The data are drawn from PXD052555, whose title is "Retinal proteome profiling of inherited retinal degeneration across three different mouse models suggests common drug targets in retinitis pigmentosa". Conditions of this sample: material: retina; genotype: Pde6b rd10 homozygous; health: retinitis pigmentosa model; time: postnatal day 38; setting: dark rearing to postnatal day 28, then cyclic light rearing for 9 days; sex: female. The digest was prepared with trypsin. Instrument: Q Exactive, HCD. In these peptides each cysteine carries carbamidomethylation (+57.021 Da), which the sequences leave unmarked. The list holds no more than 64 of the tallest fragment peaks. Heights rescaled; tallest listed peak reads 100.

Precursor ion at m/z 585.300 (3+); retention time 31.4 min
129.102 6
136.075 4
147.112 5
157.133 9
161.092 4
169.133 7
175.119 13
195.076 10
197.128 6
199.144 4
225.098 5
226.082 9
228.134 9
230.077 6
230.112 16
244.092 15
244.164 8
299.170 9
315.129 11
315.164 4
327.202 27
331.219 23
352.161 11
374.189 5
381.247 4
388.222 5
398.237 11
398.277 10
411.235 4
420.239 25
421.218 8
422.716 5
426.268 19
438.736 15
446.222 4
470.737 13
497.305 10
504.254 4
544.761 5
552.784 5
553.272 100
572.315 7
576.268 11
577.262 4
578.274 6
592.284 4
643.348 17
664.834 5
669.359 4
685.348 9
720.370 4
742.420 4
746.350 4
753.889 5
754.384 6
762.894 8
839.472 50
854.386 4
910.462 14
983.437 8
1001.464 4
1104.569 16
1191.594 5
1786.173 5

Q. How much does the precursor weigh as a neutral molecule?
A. 1752.878 Da; that is (m/z − 1.00728) times 3.

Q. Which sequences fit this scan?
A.
1. TQPVHSPPPQGEPSAPK | 0.99

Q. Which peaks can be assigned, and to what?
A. 147.112 (y1+); 244.164 (y2+); 685.348 (y7+); 910.462 (y9+); 504.254 (y10++); 1104.569 (y11+); 552.784 (y11++); 1191.594 (y12+); 664.834 (y13++); 762.894 (y15++); 230.112 (b2+); 374.189 (b7++); 422.716 (b8++); 129.102 (y1-H2O+); 753.889 (y15-H2O++); 754.384 (y15-NH3++); 299.170 (a3+)

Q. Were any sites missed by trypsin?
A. It has none.

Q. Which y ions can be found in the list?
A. y1, y2, y7, y9, y10, y11, y12, y13 and y15.

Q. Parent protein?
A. Neural cell adhesion molecule 1 (Ncam1, A0A0A6YY91), residues 564 to 580.